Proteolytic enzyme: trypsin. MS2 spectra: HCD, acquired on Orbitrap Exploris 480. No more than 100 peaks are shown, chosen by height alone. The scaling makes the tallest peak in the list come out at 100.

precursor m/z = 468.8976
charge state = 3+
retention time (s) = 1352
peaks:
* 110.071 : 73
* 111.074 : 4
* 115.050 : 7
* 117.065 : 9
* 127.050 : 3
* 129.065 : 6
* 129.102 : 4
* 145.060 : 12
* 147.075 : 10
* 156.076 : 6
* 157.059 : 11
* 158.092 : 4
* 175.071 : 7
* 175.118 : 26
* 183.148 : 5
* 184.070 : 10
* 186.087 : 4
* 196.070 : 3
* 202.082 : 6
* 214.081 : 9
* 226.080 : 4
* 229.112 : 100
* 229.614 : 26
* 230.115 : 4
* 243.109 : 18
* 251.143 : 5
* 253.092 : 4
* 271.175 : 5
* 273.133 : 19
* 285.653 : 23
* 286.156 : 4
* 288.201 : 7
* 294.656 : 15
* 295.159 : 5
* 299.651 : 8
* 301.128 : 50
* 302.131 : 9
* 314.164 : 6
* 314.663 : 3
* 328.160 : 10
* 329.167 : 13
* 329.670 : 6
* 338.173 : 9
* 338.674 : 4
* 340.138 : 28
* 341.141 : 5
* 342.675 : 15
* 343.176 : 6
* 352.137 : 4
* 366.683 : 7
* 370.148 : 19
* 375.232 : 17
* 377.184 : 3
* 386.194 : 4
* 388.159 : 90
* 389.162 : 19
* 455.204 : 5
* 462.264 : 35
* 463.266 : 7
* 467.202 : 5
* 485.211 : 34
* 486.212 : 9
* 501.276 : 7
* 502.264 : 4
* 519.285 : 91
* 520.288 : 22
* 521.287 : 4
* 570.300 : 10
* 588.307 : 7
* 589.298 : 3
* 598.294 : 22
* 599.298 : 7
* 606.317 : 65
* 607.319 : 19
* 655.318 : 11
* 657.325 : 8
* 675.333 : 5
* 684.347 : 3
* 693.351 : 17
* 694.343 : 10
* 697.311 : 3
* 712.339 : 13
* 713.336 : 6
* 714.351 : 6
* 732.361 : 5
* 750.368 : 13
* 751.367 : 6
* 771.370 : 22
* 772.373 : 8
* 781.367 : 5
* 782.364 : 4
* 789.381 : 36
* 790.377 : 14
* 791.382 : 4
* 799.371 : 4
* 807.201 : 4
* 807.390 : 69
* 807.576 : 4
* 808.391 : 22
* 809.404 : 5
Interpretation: HYSPIGGSSGSSIR 0.99
Mods: none; Calculated monoisotopic mass: 1403.6793 Da; Mass error: -6.0 ppm; Matched intensity: 76%; Backbone bonds with an ion: 12 of 13; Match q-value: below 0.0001; Observed mass: 1403.671 Da; Residues whose order the peaks leave open: H1-Y2
Matched peaks: [(110.07, "Imm-H"), (111.07, "Imm-H isotope"), (115.05, "internal-GG"), (117.07, "internal-GS-CO"), (127.05, "internal-GS-H2O"), (145.06, "internal-GS"), (147.08, "internal-SS-CO"), (157.06, "internal-SS-H2O"), (158.09, "y1-NH3"), (175.07, "internal-SS"), (175.12, "y1"), (184.07, "internal-GGS-H2O"), (202.08, "internal-GGS"), (243.11, "b4^2"), (251.14, "y5-H2O^2"), (271.18, "y2-NH3"), (273.13, "a2"), (288.20, "y2"), (294.66, "y6-H2O^2"), (295.16, "y6-H2O^2 isotope"), (299.65, "b5^2"), (301.13, "b2"), (302.13, "b2 isotope"), (328.16, "b6^2"), (338.17, "y7-H2O^2"), (338.67, "y7-H2O^2 isotope"), (366.68, "y8-H2O^2"), (370.15, "b3-H2O"), (375.23, "y3"), (388.16, "b3"), (389.16, "b3 isotope"), (462.26, "y4"), (463.27, "y4 isotope"), (467.20, "b4-H2O"), (485.21, "b4"), (486.21, "b4 isotope"), (501.28, "y5-H2O"), (502.26, "y5-NH3"), (519.29, "y5"), (520.29, "y5 isotope"), (521.29, "y5 2nd isotope"), (570.30, "a5"), (588.31, "y6-H2O"), (589.30, "y6-NH3"), (598.29, "b5"), (599.30, "b5 isotope"), (606.32, "y6"), (607.32, "y6 isotope"), (655.32, "b6"), (675.33, "y7-H2O"), (684.35, "a7"), (693.35, "y7"), (712.34, "b7"), (732.36, "y8-H2O"), (750.37, "y8"), (751.37, "y8 isotope"), (771.37, "a8"), (772.37, "a8 isotope"), (781.37, "b8-H2O"), (782.36, "b8-H2O isotope"), (789.38, "y9-H2O"), (790.38, "y9-H2O isotope"), (791.38, "y9-H2O 2nd isotope"), (799.37, "b8"), (807.39, "y9"), (808.39, "y9 isotope")]